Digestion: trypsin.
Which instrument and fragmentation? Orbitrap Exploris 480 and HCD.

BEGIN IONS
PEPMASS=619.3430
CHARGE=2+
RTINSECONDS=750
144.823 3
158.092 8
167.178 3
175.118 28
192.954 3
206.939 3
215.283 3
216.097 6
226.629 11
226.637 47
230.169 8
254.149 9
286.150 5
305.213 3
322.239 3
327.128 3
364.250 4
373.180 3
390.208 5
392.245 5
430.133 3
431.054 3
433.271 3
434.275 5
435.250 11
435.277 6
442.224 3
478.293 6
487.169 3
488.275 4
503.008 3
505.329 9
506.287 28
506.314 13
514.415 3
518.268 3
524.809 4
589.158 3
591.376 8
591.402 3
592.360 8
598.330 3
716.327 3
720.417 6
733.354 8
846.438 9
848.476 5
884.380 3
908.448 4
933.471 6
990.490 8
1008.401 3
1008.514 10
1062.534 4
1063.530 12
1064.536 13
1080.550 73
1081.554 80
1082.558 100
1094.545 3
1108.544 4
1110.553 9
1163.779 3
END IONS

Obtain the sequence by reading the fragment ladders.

The uncharged mass of the precursor at m/z 619.3430 (2+) is 1236.671 Da.

y ladder as read from the C-terminus, with water plus a proton (19.018) as the base:
y1 175.118: +156.100 = R
y? 390.208: +215.090 = a gap that fits N + T, or Q + S (order open)
y? 518.268: +128.060 = Q
y? 733.354: +215.086 = a gap that fits N + T, or Q + S (order open)
y? 846.438: +113.084 = L/I
MH+ exceeds the last y ion by 391.24, corresponding to S with the terminal +304.21

Start at 1.007 (a proton) and follow the b series from the N-terminus:
b1 392.245: +391.238 = S with the terminal +304.21
b2 505.329: +113.084 = L/I
b3 592.360: +87.031 = S
b4 720.417: +128.057 = Q
b5 848.476: +128.059 = Q

Result: [+304.2071]-SLSQQ[gap 215.090]R, incomplete where a mass is shown. Mass does not tell L from I, so L stands for either.

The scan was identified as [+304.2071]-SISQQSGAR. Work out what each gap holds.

215.090 Da is SGA, whose residues add up to 215.091.
The peptide's calculated mass is 1236.675 Da.

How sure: firm
Interpreted peaks: y1 +R 175.118, y4 +SGA 390.208, y5 +Q 518.268, y7 +SQ 733.354, y8 +I 846.438, b1 +[+304.2071]-S 392.245, b2 +I 505.329, b3 +S 592.360, b4 +Q 720.417, b5 +Q 848.476, y1-17 158.092, y3-17 286.150, y4-17 373.180, y7-17 716.327, a1 364.250, intact tag 305.213